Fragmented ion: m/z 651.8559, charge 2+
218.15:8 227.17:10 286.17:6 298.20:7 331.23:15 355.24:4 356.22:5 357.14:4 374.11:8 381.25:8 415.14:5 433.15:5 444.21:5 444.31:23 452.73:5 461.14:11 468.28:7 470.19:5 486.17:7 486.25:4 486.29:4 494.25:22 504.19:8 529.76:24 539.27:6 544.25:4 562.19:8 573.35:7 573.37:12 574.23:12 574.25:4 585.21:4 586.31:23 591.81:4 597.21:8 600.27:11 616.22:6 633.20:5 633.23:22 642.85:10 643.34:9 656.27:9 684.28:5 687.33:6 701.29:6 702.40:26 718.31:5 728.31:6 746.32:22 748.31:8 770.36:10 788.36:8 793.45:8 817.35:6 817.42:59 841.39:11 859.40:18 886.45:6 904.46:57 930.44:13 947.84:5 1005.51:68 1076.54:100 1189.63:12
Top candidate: ILATSDEELLAK
Confidence: 99%
Formula: C57H99N13O21; Calculated mass: 1301.7078 Da; Bond coverage: 10 of 11; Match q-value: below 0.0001; Neutral mass: 1301.697 Da; Order taken from the database: A11-K12
Peak assignments:
| m/z | ion |
|---|---|
| 218.15 | y2 |
| 331.23 | y3 |
| 444.31 | y4 |
| 573.37 | y5 |
| 702.40 | y6 |
| 817.42 | y7 |
| 904.46 | y8 |
| 452.73 | y8^2 |
| 1005.51 | y9 |
| 1076.54 | y10 |
| 1189.63 | y11 |
| 227.17 | b2 |
| 486.29 | b5 |
| 859.40 | b8 |
| 886.45 | y8-18 |
| 494.25 | y9-18^2 |
| 529.76 | y10-18^2 |
| 586.31 | y11-18^2 |
| 381.25 | b4-18 |
| 468.28 | b5-18 |
| 841.39 | b8-18 |
| 642.85 | precursor-18^2 |
| 643.34 | precursor-17^2 |
| 356.22 | ELL internal |
| 433.15 | TSDE internal |

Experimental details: The digest was prepared with trypsin.